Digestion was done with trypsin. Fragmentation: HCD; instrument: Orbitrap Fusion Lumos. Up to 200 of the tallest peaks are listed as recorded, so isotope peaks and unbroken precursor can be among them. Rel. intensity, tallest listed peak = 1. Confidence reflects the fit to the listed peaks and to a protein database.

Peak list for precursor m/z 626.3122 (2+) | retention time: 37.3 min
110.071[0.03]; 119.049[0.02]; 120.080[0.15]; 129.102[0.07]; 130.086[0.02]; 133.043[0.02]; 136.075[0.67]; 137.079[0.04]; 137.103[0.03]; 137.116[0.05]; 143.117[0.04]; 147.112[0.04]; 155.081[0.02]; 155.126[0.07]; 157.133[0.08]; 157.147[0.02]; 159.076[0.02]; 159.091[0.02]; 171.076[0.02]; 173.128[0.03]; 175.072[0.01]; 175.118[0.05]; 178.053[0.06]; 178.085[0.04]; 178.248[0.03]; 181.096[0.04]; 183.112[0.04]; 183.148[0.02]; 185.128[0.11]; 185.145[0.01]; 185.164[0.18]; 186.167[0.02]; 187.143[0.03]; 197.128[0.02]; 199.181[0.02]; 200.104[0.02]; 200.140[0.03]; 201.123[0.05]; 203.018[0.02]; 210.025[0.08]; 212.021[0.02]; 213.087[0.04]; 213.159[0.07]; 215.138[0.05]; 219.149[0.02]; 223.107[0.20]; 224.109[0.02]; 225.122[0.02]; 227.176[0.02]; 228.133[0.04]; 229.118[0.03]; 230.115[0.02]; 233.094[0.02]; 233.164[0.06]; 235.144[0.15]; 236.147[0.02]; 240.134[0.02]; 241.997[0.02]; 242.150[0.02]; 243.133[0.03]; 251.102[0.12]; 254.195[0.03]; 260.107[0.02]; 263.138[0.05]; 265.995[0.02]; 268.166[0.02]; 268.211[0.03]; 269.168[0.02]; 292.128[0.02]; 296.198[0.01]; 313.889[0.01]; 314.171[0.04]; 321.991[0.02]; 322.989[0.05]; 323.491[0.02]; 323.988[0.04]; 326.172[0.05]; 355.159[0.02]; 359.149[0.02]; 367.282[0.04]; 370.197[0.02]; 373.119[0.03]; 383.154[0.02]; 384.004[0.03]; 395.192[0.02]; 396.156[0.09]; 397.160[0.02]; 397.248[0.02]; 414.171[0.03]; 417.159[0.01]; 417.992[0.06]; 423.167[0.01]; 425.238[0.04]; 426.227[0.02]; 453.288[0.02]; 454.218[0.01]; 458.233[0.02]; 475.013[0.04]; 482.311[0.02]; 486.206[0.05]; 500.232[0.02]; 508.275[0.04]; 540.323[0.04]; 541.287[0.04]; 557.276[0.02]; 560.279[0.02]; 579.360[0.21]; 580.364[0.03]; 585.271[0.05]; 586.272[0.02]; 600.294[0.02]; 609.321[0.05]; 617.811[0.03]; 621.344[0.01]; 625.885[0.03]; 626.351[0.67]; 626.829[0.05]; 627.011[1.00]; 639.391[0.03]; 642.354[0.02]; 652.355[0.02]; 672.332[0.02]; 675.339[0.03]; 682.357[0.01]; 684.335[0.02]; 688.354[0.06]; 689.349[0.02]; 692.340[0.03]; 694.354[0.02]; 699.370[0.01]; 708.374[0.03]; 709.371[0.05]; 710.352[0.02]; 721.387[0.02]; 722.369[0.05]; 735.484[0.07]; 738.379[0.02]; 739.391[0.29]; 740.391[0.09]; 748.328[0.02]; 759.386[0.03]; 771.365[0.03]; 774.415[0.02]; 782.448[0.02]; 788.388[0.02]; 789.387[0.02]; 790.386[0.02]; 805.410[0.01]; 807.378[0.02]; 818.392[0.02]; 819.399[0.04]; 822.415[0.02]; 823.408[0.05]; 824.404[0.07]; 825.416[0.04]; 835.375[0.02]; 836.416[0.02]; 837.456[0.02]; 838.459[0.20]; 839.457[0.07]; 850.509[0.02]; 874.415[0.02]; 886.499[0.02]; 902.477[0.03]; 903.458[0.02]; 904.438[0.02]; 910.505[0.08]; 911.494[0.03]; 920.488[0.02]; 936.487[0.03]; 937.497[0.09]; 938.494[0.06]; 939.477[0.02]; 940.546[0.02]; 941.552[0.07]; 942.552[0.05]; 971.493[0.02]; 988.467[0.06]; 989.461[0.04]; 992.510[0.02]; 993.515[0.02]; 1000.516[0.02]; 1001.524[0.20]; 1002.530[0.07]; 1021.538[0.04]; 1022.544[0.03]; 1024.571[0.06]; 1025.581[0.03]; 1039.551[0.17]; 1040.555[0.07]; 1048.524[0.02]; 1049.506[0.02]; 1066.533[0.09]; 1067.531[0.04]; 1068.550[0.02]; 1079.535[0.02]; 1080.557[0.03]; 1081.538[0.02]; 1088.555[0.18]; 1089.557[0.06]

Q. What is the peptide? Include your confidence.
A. {"YSYVC(cam)PDLVK(+8)": "near certain, 99%"}

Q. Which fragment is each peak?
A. 133.043 (imm C(cam)); 136.075 (imm Y); 137.079 (imm Y isotope); 137.116 (y1-H2O); 155.126 (y1); 223.107 (a2); 224.109 (a2 isotope); 233.094 (b2-H2O); 251.102 (b2); 254.195 (y2); 326.172 (int(PDL)); 367.282 (y3); 370.197 (y6++); 373.119 (int(C(cam)PD)); 396.156 (b3-H2O); 397.160 (b3-H2O isotope); 414.171 (b3); 423.167 (int(YVC(cam))); 425.238 (int(PDLV)); 482.311 (y4); 486.206 (int(C(cam)PDL)); 579.360 (y5); 580.364 (y5 isotope); 617.811 (parent-NH3++); 721.387 (y6-H2O); 722.369 (y6-NH3); 739.391 (y6); 740.391 (y6 isotope); 838.459 (y7); 839.457 (y7 isotope); 1001.524 (y8); 1002.530 (y8 isotope); 1088.555 (y9); 1089.557 (y9 isotope)

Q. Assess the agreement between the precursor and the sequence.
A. Calculated m/z 626.3121 implies an error of +0.1 ppm.

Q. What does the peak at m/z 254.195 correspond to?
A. The ion y2 accounts for m/z 254.195: the last 2 residues (VK), charge 1+.

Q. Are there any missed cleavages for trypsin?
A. It has none.

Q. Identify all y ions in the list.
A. y1, y2, y3, y4, y5, y6, y7, y8 and y9.